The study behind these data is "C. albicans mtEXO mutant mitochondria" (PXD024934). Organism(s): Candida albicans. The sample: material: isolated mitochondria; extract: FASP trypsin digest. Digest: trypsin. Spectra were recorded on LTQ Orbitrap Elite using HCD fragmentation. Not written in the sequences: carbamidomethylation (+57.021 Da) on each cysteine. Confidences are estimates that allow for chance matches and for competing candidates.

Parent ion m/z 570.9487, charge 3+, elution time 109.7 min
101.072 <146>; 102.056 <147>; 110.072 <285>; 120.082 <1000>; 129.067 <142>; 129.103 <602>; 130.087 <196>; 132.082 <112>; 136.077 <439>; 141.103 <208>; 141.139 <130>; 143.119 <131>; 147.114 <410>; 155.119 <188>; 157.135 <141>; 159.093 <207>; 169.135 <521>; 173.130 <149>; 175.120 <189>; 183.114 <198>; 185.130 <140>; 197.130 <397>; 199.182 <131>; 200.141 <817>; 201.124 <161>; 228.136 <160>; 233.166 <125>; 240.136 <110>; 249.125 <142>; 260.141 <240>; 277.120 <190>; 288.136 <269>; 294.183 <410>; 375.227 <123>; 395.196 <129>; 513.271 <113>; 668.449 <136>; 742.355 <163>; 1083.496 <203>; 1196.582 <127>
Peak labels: {"147.114": "y1", "1083.496": "y9", "1196.582": "y10", "742.355": "y12++", "228.136": "b2", "129.103": "y1-H2O", "130.087": "y1-NH3", "200.141": "a2", "101.072": "imm Q", "159.093": "imm W"}
First choice: NITWIAECIAQNQK plus a sodium ion in place of a proton (+21.982 Da), site not determined
Posterior probability: 40%
Measured neutral mass: 1709.824 Da